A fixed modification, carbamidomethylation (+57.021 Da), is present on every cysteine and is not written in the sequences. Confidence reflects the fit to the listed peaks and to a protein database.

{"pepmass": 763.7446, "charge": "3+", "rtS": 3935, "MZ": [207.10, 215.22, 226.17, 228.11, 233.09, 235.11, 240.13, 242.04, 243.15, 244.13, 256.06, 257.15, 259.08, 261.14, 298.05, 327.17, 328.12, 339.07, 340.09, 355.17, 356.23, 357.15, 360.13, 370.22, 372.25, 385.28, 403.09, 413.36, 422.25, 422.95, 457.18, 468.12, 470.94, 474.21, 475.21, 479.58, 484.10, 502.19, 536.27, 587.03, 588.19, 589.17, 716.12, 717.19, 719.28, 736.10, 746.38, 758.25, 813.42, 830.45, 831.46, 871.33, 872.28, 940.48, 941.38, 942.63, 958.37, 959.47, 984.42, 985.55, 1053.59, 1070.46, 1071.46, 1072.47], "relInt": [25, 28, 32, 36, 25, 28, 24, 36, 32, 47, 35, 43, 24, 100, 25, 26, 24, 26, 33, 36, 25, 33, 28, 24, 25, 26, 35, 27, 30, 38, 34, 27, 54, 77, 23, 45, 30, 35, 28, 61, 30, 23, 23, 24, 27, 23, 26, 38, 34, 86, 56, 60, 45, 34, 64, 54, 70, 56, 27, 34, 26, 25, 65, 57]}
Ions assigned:
261.14 y2
360.13 y3
403.09 b4
474.21 y4
475.21 y4 isotope
484.10 b5-18
502.19 b5
536.27 b10^2+ or y9^2+
758.25 b7
830.45 y14^2+ or y7
871.33 b8
958.37 y8
984.42 b9
1071.46 y9 or b10
Possible peptides:
- GSEEVQKLISFLQNELNVNK	high
PTMs: none
Theoretical neutral mass: 2288.2012 Da
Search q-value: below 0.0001
From protein: Isocitrate dehydrogenase [NADP] (icd, P39126)
Location: 159-178
Measured neutral mass: 2288.212 Da
Residues whose order the peaks leave open: G1-E4, Q6-K7, S10-L12, Q13-L16, N19-K20

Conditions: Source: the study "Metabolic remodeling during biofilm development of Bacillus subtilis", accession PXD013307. Material from Bacillus subtilis subsp. subtilis NCIB 3610 = ATCC 6051 = DSM 10 was analysed. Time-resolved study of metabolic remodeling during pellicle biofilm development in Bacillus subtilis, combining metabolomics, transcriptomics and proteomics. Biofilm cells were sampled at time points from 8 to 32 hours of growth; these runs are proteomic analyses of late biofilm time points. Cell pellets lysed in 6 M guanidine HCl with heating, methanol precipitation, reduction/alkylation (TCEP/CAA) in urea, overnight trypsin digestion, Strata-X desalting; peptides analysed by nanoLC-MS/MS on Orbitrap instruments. Sample conditions: strain: NCIB 3610; material: pellicle biofilm cells; time: 32 h. The peptides come from proteins digested with trypsin. Acquired with HCD fragmentation. The fragment scans are low resolution (about ±0.5 m/z).